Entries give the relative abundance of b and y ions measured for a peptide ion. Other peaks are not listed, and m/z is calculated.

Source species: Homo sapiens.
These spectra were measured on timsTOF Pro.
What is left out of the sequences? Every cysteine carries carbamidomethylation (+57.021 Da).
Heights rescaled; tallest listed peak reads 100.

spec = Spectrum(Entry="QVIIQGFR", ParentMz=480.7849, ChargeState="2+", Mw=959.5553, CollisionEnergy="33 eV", mz=np.array([228.13, 379.21, 507.27, 620.35, 733.44]), intensity=np.array([84.23, 100.00, 94.48, 47.24, 48.02]), ion=["b2", "y3", "y4", "y5", "y6"])

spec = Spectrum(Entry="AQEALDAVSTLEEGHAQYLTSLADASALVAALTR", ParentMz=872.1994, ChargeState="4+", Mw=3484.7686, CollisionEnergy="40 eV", mz=np.array([329.15, 389.25, 400.18, 451.28, 460.29, 513.27, 531.32, 630.39, 699.33, 743.48, 798.40, 814.51, 875.92, 901.55, 957.45, 972.58, 1087.61, 1158.65]), intensity=np.array([53.08, 51.56, 60.01, 54.64, 49.22, 42.31, 55.37, 76.90, 82.32, 100.00, 29.22, 78.47, 45.39, 42.31, 62.30, 79.25, 64.60, 27.69]), ion=["b3", "y3", "b4", "y9 2+", "y4", "b5", "y5", "y6", "b7", "y7", "b8", "y8", "b17 2+", "y9", "b18 2+", "y10", "y11", "y12"])

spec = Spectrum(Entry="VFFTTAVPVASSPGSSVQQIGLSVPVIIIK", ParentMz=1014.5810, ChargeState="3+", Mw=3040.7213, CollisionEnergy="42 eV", mz=np.array([373.28, 394.21, 667.34, 682.49, 766.41, 781.55, 868.59, 918.05, 1038.69, 1138.66]), intensity=np.array([71.53, 70.75, 78.03, 48.78, 67.48, 37.40, 53.66, 100.00, 41.46, 57.71]), ion=["y3", "b3", "b6", "y6", "b7", "y7", "y8", "y18 2+", "y10", "y23 2+"])

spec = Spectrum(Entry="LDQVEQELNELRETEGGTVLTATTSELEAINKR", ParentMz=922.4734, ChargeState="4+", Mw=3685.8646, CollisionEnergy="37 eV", mz=np.array([357.18, 456.25, 585.29, 601.38, 713.35, 717.38, 730.42, 734.38, 773.93, 842.39, 843.50, 849.42, 873.98, 902.49, 913.94, 931.00, 955.47, 1069.52, 1127.56, 1160.63, 1198.56, 1261.67, 1332.71]), intensity=np.array([100.00, 64.31, 42.11, 64.31, 45.61, 59.67, 78.96, 43.29, 62.55, 57.91, 41.53, 31.01, 55.57, 35.08, 56.15, 50.29, 37.43, 15.21, 5.26, 57.32, 26.32, 26.32, 29.25]), ion=["b3", "b4", "b5", "y5", "b6", "y13 2+", "y6", "b12 2+", "y14 2+", "b7", "y7", "b14 2+", "y16 2+", "y17 2+", "b15 2+", "y18 2+", "b8", "b9", "b20 2+", "y10", "b10", "y11", "y12"])

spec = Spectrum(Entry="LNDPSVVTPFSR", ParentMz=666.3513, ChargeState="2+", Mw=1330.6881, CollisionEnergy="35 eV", mz=np.array([228.13, 343.16, 506.27, 607.32, 626.31, 706.39, 805.46, 892.49, 989.54, 1104.57, 1218.61]), intensity=np.array([37.18, 52.15, 32.91, 56.84, 39.75, 100.00, 32.06, 27.34, 33.33, 32.06, 24.78]), ion=["b2", "b3", "y4", "y5", "b6", "y6", "y7", "y8", "y9", "y10", "y11"])

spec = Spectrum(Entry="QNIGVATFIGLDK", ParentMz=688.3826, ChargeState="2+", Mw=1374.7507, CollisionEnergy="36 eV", mz=np.array([243.11, 262.14, 356.19, 375.22, 413.21, 432.25, 545.33, 692.40, 793.45, 831.44, 864.48, 963.55, 1020.57, 1133.66, 1247.70]), intensity=np.array([63.38, 54.88, 100.00, 66.65, 85.64, 66.65, 59.47, 65.38, 69.29, 28.76, 79.74, 49.02, 28.10, 43.14, 18.30]), ion=["b2", "y2", "b3", "y3", "b4", "y4", "y5", "y6", "y7", "b8", "y8", "y9", "y10", "y11", "y12"])

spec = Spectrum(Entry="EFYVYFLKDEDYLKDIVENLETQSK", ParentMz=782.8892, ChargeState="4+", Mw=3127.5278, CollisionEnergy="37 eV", mz=np.array([440.18, 463.25, 592.29, 702.31, 702.37, 705.38, 819.42, 948.46, 984.97, 1047.53, 1091.04, 1140.58, 1160.62, 1333.65]), intensity=np.array([68.60, 100.00, 72.27, 21.90, 52.54, 71.53, 21.90, 36.50, 37.23, 54.00, 40.87, 32.84, 6.57, 6.57]), ion=["b3", "y4", "y5", "b5", "y12 2+", "y6", "y7", "y8", "b15 2+", "y9", "b17 2+", "y19 2+", "y10", "b21 2+"])

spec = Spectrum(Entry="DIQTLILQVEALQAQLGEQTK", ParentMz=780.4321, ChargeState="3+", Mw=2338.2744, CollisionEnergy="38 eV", mz=np.array([248.16, 357.18, 402.22, 458.22, 505.26, 562.28, 571.31, 658.35, 675.37, 684.39, 771.91, 797.48, 803.43, 874.46, 884.99, 1002.52, 1024.60, 1115.61, 1315.69]), intensity=np.array([100.00, 48.75, 77.69, 74.37, 41.33, 69.43, 59.52, 70.26, 64.45, 74.37, 65.28, 66.11, 86.77, 35.55, 61.96, 37.18, 41.33, 65.28, 28.10]), ion=["y2", "b3", "y7 2+", "b4", "y4", "y5", "b5", "y12 2+", "y6", "b6", "y14 2+", "b7", "y7", "y8", "y16 2+", "y9", "b9", "y10", "y12"])

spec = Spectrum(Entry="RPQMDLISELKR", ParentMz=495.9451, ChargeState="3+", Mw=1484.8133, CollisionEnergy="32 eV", mz=np.array([303.21, 382.22, 416.30, 513.26, 545.34, 628.29, 632.37, 741.37, 745.46, 854.46, 858.54, 973.57, 1070.53]), intensity=np.array([21.92, 41.43, 18.32, 21.33, 17.71, 47.75, 100.00, 40.84, 13.82, 19.21, 17.42, 17.11, 12.01]), ion=["y2", "b3", "y3", "b4", "y4", "b5", "y5", "b6", "y6", "b7", "y7", "y8", "b9"])